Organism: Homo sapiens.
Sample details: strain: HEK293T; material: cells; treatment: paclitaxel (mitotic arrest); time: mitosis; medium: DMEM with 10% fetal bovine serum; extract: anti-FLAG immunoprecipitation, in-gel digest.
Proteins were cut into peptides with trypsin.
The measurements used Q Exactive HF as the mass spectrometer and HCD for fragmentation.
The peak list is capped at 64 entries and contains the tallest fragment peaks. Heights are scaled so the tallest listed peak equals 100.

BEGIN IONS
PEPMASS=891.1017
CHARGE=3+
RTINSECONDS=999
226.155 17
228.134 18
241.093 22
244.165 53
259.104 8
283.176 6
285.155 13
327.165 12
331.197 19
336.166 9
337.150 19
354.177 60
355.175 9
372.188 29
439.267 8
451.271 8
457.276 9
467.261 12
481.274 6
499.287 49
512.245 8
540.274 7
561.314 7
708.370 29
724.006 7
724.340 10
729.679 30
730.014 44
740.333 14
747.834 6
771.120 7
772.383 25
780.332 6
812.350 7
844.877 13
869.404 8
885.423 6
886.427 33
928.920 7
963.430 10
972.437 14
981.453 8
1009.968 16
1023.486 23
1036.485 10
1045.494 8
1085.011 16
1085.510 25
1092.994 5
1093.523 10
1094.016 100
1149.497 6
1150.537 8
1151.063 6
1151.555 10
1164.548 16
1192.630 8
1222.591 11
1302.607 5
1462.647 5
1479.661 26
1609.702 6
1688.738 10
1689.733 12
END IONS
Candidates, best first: {"INGSIPAGPKQEPC(+57.02)AQHNGSEPASPK": "99%"}
Mods: carbamidomethylation on C14; Elemental formula: C112H179N35O39S; Monoisotopic mass: 2670.2820 Da; Precursor error: +0.5 ppm; Cleavages seen: 15 of 25; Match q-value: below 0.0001; Source protein: NAD-dependent protein deacylase sirtuin-6 (SIRT6, Q8N6T7); Observed mass: 2670.283 Da; Residues whose order the peaks leave open: I1-N2, P9-E12, P13-C14, A15-Q16, G19-E21, P22-A23, P25-K26
Fragment annotation:
y21++	1094.016
b4-H2O+	354.177
y2+	244.165
y5+	499.287
y9+	886.427
b4+	372.188
y14+	1479.661
y21-NH3++	1085.510
y8+	772.383
y10+	1023.486
internal NGS-H2O	241.093
y3+	331.197
b2+	228.134
y2-H2O+	226.155
y19++	1009.968
y21-H2O++	1085.011
y14++	740.333
b3+	285.155
b5-H2O+	467.261
y12+	1222.591
y20-H2O++	1036.485
internal NGS	259.104
b12+	1192.630
y20++	1045.494
y10++	512.245
y18++	981.453
y9-NH3+	869.404
y5-H2O+	481.274
parent-NH3+++	885.423
internal GPK	283.176
y14-NH3+	1462.647